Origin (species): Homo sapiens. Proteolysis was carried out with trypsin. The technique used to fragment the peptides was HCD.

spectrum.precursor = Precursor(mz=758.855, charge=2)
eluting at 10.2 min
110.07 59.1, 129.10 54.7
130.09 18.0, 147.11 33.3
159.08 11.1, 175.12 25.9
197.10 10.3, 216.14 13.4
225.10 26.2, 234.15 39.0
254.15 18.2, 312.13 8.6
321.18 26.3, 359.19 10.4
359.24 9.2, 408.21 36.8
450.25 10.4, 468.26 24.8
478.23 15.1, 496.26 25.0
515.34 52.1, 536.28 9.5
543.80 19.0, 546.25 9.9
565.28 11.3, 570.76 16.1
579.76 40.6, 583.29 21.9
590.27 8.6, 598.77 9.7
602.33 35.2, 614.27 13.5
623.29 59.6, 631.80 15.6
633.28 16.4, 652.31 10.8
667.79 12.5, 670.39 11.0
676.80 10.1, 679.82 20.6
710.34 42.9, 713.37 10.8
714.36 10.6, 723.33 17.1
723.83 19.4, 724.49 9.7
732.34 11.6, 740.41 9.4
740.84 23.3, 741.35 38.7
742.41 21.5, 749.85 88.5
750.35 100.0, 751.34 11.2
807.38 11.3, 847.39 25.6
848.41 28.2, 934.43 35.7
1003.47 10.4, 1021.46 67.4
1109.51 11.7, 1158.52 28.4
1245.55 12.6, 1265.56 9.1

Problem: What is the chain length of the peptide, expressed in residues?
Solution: 15 residues in total.

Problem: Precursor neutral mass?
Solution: Using (m/z − 1.00728) × 2, the mass is 1515.695 Da.

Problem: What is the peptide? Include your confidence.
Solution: ASLSHSSHSSQSSSK 99%

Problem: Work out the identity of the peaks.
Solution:
  750.35 p-NH3++
  749.85 p-H2O++
  1021.46 y10+
  623.29 y12++
  110.07 imm H
  129.10 y1-H2O+
  710.34 y7+
  579.76 y11++
  234.15 y2+
  408.21 y4+
  934.43 y9+
  147.11 y1+
  1158.52 y11+
  321.18 y3+
  225.10 internal SH
  847.39 y8+
  496.26 b5+
  468.26 a5+
  583.29 b6+
  679.82 y13++
  723.83 y14++ M+1
  254.15 b3-H2O+
  130.09 y1-NH3+
  723.33 y14++
  633.28 b13-H2O++
  570.76 y11-H2O++
  614.27 y12-H2O++
  216.14 y2-H2O+
  1245.55 y12+
  1109.51 b11+
  565.28 b6-H2O+
  807.38 b8+
  159.08 b2+
  652.31 b7-H2O+
  359.19 b4+
  197.10 internal SH-CO
  676.80 b14-H2O++
  546.25 b11-H2O++
  598.77 b12++
  536.28 y5+
  1265.56 b13-H2O+
  312.13 internal SHS

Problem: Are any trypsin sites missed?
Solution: Missed cleavages: none.

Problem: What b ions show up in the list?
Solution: b2, b4, b5, b6, b8, b11 and b12.

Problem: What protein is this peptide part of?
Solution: Calcium-activated potassium channel subunit alpha-1 (KCNMA1, Q12791), residues 1187 to 1201.